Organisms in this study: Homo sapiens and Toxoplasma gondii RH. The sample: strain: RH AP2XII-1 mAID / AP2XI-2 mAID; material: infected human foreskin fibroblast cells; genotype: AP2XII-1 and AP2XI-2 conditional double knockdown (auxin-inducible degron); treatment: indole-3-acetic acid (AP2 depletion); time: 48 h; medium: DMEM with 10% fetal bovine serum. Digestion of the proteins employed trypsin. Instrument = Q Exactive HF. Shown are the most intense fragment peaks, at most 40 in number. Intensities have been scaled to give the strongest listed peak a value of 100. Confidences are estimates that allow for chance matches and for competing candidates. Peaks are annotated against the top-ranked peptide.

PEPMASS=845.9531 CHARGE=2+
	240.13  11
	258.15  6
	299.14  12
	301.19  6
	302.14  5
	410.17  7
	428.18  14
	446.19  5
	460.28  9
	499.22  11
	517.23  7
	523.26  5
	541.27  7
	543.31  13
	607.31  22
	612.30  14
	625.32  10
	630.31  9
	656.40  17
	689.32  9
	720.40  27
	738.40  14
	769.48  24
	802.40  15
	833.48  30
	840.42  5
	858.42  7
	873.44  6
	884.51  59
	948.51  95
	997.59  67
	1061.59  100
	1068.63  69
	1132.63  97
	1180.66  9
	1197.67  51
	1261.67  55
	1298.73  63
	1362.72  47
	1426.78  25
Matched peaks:
* 460.28 = y4
* 607.31 = y5 +M(ox)
* 720.40 = y6 +L
* 833.48 = y7 +L
* 948.51 = y8 +D
* 1061.59 = y9 +L
* 1132.63 = y10 +A
* 1261.67 = y11 +E
* 1362.72 = y12 +T
* 258.15 = b3 +ISG
* 630.31 = b7
* 858.42 = b9 +LD
* 543.31 = y5-CH4SO
* 656.40 = y6-CH4SO
* 769.48 = y7-CH4SO
* 884.51 = y8-CH4SO
* 997.59 = y9-CH4SO
* 1068.63 = y10-CH4SO
* 1197.67 = y11-CH4SO
* 1298.73 = y12-CH4SO
* 1426.78 = y14-CH4SO
* 240.13 = b3-H2O
* 541.27 = b6-H2O
* 612.30 = b7-H2O
* 840.42 = b9-H2O
* 302.14 = int(ATE)
Shortlist:
  ISGATEALDLLM(ox)EAIK - almost certain, 99%
Modified residues: oxidation on M12; Chemical formula: C73H127N17O26S; Calculated mass: 1689.8859 Da; Bond coverage: 10 of 15; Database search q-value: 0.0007; Source protein: Enolase 2 (ENO2, Q9BPL7); Protein positions: 224-239; Taxon: Toxoplasma gondii; Observed mass: 1689.892 Da; Termini: one end was not made by the enzyme; Order not fixed by the main ion series: I1-G3, E13-K16